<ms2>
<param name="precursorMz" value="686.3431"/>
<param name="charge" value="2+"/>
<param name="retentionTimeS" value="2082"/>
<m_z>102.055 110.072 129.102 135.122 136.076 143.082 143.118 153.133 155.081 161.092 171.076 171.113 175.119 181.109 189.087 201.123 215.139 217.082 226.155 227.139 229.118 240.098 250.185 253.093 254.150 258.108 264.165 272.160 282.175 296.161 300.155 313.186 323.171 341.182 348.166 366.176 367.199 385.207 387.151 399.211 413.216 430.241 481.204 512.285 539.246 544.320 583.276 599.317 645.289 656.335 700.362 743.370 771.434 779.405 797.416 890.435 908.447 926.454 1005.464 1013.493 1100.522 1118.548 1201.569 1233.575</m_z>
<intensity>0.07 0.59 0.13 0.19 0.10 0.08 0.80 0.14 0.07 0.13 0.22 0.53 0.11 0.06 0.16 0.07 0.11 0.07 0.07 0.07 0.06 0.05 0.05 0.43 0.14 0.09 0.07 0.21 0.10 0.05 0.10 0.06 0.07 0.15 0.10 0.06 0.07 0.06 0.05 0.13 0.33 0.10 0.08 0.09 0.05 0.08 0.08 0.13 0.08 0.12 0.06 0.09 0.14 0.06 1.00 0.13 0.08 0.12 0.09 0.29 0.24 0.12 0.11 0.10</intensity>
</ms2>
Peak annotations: 153.13 -> y1, 282.18 -> y2, 413.22 -> y3, 512.29 -> y4, 599.32 -> y5, 700.36 -> y6, 797.42 -> y7, 399.21 -> y7++, 926.45 -> y8, 1013.49 -> y9, 1100.52 -> y10, 1201.57 -> y11, 171.11 -> b2, 272.16 -> b3, 135.12 -> y1-H2O, 264.17 -> y2-H2O, 779.41 -> y7-H2O, 908.45 -> y8-H2O, 254.15 -> b3-H2O, 341.18 -> b4-H2O, 143.12 -> a2, 161.09 -> internal-TS-CO, 171.08 -> internal-TS-H2O, 189.09 -> internal-TS, 215.14 -> internal-LT, 217.08 -> internal-SE, 385.21 -> internal-PTSV, 645.29 -> internal-PTSVME, 102.06 -> E immonium
Potential peptides:
1. GLTSSEPTSVMEK(+6) (99%)
Modified residues: a heavy SILAC label on K13
Chemical formula: C50[13C]6H96N14O23S
Share of listed intensity explained: 61%
Backbone bonds with an ion: 11 of 12
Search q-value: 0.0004
Source protein: Collagen alpha-1(XII) chain (Col12a1, Q60847)
Neutral mass: 1370.672 Da

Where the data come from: Taxon: Mus musculus. Recorded for this sample: treatment: pulsed SILAC heavy lysine diet. Proteolysis was carried out with trypsin. The peptide ions were fragmented by HCD.